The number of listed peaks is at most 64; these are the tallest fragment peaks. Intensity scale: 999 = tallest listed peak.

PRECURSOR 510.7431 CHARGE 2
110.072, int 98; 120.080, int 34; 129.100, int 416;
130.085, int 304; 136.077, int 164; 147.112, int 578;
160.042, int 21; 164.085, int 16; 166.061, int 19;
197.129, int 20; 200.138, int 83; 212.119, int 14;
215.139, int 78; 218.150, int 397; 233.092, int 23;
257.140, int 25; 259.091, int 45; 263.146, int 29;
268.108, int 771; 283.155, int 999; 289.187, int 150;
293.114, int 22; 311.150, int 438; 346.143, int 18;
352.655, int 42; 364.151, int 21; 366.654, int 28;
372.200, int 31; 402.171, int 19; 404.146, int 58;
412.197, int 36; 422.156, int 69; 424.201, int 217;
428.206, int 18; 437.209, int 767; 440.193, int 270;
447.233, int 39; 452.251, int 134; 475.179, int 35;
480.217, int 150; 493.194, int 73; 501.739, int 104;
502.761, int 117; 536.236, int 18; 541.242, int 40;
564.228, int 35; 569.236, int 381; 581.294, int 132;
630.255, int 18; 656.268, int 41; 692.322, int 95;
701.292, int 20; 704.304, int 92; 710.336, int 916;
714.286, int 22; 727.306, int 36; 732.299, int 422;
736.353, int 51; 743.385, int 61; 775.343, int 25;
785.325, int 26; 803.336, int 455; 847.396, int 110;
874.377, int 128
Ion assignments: a2 (283.155), y6 (710.336), y1 (147.112), b6 (803.336), b2 (311.150), b5 (732.299), y2 (218.150), b4 (569.236), y1-NH3 (130.085), b3 (440.193), y7^2 (424.201), imm(Y) (136.077), y3 (289.187), y4 (452.251), y5 (581.294), b7 (874.377), y7 (847.396), precursor-H2O^2 (501.739), imm(H) (110.072), y6-H2O (692.322), a5 (704.304), y2-H2O (200.138), internal EEYA (493.194), internal EEY (422.156), internal EEY-H2O (404.146), internal EE (259.091), a4 (541.242), a3 (412.197), imm(F) (120.080), b5^2 (366.654), b6-H2O (785.325), a6 (775.343), b5-H2O (714.286), internal EY (293.114), internal EYA (364.151), b6^2 (402.171), internal EYA-H2O (346.143)
Interpretation: (+26.02)-FHEEYAAK
Assignment confidence: 0.85
Monoisotopic mass: 1019.4712 Da | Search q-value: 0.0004 | Protein: SnoaL-like domain-containing protein (HPBE_LOCUS351, A0A183F2I9) | Taxon: Heligmosomoides polygyrus | Order not fixed by the main ion series: none

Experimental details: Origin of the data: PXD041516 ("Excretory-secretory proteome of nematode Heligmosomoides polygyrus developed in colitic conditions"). The sample comes from Heligmosomoides polygyrus bakeri. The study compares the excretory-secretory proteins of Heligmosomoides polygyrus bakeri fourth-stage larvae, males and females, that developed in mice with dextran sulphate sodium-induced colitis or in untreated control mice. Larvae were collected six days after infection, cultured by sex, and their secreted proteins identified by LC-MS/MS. Conditions of this sample: material: excretory-secretory products; time: L4 stage (6 days post infection). Peptides were produced with trypsin as the protease. The measurements were made on LTQ Orbitrap Elite.